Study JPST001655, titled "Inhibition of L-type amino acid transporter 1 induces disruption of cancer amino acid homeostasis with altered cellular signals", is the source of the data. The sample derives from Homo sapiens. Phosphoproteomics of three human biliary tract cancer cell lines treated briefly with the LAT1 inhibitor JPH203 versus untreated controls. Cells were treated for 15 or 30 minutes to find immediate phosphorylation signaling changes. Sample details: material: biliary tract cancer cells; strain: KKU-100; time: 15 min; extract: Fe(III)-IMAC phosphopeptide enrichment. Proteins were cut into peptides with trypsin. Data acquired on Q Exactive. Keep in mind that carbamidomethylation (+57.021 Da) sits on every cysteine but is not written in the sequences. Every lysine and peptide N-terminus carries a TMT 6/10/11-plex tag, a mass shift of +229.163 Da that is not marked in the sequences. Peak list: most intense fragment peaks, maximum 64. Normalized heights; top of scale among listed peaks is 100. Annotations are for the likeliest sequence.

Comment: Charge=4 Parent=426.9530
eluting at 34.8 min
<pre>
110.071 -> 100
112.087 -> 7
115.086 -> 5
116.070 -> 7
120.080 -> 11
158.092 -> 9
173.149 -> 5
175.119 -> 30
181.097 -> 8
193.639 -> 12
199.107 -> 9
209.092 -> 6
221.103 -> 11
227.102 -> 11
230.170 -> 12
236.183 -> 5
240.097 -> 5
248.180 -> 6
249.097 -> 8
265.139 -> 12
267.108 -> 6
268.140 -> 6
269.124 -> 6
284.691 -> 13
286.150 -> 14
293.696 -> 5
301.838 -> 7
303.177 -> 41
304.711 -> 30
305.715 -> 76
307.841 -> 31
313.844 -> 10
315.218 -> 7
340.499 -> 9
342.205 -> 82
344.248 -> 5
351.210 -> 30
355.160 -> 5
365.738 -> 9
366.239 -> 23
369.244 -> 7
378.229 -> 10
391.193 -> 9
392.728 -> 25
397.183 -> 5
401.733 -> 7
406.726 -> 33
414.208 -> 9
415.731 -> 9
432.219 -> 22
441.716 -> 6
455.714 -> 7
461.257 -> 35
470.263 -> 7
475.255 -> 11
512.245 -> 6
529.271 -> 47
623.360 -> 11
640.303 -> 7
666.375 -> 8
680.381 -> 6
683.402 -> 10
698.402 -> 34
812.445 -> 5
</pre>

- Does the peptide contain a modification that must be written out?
  Yes. Mods: phosphorylation on S3.

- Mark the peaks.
  Imm-H = 110.071; Imm-R-NH3 = 112.087; y1-NH3 = 158.092; y1 = 175.119; b1++ = 193.639; int EP-CO = 199.107; int EP-H2O = 209.092; int EP = 227.102; intact tag = 230.170; int EH-H2O = 249.097; y4++ = 265.139; int EH = 267.108; b3-H3PO4++ = 284.691; y2-NH3 = 286.150; y2 = 303.177; b4-H3PO4++ = 342.205; int PEQ = 355.160; b4++ = 391.193; b5-H3PO4++ = 406.726; y3-H2O = 414.208; y3 = 432.219; b5++ = 455.714; b6-H3PO4++ = 475.255; y4-NH3 = 512.245; y4 = 529.271; y5-H2O = 640.303; b4-H3PO4 = 683.402; b5-H3PO4 = 812.445

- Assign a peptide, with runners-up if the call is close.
  RLS[+79.9663]DEHEPEQR, 0.99

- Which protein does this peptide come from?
  Lariat debranching enzyme (DBR1, Q9UK59), residues 512 to 522.

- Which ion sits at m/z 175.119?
  The peak at m/z 175.119 is y1: the last residue (R), charge 1+.

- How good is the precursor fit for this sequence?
  Expected m/z 426.9531; deviation -0.1 ppm.